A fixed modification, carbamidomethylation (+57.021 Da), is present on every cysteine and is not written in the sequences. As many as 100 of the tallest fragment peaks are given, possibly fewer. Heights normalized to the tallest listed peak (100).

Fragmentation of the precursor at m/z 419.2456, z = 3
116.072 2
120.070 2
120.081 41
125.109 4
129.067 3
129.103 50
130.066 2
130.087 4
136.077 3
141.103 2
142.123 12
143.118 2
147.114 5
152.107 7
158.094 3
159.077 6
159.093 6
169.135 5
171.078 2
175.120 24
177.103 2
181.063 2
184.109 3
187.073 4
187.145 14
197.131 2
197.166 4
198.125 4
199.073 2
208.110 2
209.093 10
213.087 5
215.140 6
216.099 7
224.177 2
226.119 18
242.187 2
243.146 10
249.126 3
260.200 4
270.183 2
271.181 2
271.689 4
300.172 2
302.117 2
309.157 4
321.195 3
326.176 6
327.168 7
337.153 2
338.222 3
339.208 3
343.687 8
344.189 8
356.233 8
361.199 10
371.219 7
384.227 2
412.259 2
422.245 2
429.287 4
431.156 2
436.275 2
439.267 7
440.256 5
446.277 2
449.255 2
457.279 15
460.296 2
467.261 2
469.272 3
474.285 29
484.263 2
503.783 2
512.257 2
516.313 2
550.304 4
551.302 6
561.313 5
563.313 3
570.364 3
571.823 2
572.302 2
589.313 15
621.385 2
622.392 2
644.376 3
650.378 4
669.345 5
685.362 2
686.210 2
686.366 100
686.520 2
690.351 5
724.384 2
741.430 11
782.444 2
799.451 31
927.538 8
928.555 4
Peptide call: LTNKLPDLWR
Estimated confidence: secure, 99%
PTMs: none
Theoretical neutral mass: 1254.7085 Da
Precursor mass error: +5.2 ppm
Explained intensity: 49%
Bond coverage: 9 of 9
Protein match: Laminin subunit alpha-3 (LAMA3, Q16787)
Neutral mass: 1254.715 Da
Fragment matches: 175.120 (y1), 361.199 (y2), 474.285 (y3), 589.313 (y4), 686.366 (y5), 343.687 (y5²⁺), 799.451 (y6), 927.538 (y7), 571.823 (y9²⁺), 215.140 (b2), 457.279 (b4), 570.364 (b5), 782.444 (b7), 158.094 (y1-NH3), 669.345 (y5-NH3), 563.313 (y9-NH3²⁺), 197.131 (b2-H2O), 439.267 (b4-H2O), 440.256 (b4-NH3), 187.145 (a2), 429.287 (a4), 213.087 (int PD), 216.099 (int TN), 242.187 (int KL), 243.146 (int NK), 300.172 (int LW), 356.233 (int NKL), 512.257 (int PDLW), 159.093 (imm(W))

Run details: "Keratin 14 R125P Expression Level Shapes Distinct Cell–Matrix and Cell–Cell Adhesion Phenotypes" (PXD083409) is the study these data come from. Taxonomy: Homo sapiens. Conditions of this sample: material: integrin adhesion complexes from keratinocytes; time: 72 h culture; extract: DTBP-crosslinked integrin adhesion complex isolation, in-gel trypsin digestion. Enzymatic digestion was performed using trypsin. The instrument was Q Exactive HF.